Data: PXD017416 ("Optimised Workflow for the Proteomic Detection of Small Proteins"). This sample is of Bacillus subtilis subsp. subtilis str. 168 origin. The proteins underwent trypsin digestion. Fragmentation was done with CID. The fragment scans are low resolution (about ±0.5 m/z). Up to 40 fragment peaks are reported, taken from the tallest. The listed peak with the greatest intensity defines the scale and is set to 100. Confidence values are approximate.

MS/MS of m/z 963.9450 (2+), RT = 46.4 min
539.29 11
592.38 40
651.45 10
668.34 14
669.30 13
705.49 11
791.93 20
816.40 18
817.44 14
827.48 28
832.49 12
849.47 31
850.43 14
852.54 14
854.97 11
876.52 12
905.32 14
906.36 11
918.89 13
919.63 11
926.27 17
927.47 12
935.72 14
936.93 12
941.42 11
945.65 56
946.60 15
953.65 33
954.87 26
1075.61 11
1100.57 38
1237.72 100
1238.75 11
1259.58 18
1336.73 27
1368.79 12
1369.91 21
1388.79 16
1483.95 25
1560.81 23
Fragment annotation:
- 539.29: y5
- 668.34: y6 +E
- 852.54: y8 +AI
- 953.65: y9 +T
- 1100.57: y10 +F
- 1237.72: y11 +H
- 1336.73: y12 +V
- 1483.95: y13 +F
- 791.93: y14 2+ +V
- 849.47: y15 2+ +D
- 935.72: y17 2+ +GD
- 827.48: b8
- 1075.61: b10 +FT
- 1259.58: b12 +AI
- 1388.79: b13 +E
- 1560.81: b15 +GD
- 651.45: y6-NH3
- 1238.75: y11 13C
Proposed peptide: GGDDVFVHFTAIEGDGYK
Confidence in the match: confident
Elemental formula: C87H123N21O29; Error: -2.1 ppm; Explained intensity: 54%; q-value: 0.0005; Protein match: Cold shock protein CspD (cspD, P51777); Position in protein: 22-39; Observed mass: 1925.875 Da; Order taken from the database: G2-D3, A11-I12, G14-D15, G16-K18